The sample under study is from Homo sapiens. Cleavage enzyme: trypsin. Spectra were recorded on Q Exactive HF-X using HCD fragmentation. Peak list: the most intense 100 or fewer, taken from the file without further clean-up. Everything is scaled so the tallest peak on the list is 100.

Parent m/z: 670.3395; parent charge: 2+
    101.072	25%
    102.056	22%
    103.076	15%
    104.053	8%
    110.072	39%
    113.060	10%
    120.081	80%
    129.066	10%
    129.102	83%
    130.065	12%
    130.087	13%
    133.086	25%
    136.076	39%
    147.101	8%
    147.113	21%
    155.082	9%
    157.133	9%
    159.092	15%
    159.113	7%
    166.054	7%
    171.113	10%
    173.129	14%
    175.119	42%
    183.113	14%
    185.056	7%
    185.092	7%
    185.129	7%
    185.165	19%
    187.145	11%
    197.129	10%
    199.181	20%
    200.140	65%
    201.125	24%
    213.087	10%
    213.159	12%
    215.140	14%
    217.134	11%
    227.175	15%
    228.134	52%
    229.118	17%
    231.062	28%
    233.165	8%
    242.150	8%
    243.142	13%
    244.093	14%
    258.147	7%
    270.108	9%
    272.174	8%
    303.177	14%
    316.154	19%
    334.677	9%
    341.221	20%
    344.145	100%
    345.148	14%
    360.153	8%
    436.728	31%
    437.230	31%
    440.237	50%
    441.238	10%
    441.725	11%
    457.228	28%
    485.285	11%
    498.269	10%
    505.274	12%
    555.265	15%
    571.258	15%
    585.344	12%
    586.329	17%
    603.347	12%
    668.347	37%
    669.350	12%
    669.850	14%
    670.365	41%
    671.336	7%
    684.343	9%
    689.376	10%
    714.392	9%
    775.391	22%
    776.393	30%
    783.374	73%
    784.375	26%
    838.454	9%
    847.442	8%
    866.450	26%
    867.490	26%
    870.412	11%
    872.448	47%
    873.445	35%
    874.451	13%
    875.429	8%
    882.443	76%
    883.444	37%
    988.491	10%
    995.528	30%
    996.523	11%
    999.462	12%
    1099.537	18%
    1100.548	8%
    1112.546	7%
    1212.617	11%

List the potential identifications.
NLIEWLNKYM[Oxidation]
Probability: 0.98

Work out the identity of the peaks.
Imm-E 102.056
Imm-M 104.053
Imm-Y 136.076
Imm-W 159.092
y1 166.054
a2 200.140
b2 228.134
b3 341.221
y4 571.258
y5 684.343
b7-NH3 866.450
y6 870.412
y7 999.462
y8 1112.546

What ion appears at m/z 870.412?
Identity of m/z 870.412: y6 - the last 6 residues (WLNKYM), charge 1+.

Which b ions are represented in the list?
b2 and b3.

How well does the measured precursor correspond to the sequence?
Compared with the calculated m/z (670.3394), the error amounts to +0.2 ppm.